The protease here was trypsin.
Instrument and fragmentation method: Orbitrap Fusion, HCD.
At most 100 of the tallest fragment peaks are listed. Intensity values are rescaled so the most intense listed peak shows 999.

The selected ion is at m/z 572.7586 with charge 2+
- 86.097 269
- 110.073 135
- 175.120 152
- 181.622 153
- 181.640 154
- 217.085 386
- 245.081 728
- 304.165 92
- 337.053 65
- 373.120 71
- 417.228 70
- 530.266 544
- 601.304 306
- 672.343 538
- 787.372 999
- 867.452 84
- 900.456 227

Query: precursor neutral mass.
That works out to 1143.503 Da: (m/z − 1.00728) × 2.

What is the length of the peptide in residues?
Residues: 10.

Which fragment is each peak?
175.120 is y1, 304.165 is y2, 530.266 is y4, 601.304 is y5, 672.343 is y6, 787.372 is y7, 900.456 is y8, 245.081 is b2, 217.085 is a2, 86.097 is Imm-L/I

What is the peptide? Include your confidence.
DEIDAAPEER - 99%

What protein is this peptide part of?
Elongation factor Tu, chloroplastic (TUFA, P17745), residues 115 to 124; it is shared, with other genes numbering 1.

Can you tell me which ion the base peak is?
m/z 787.372 corresponds to y7, i.e. the last 7 residues (DAAPEER), charge 1+.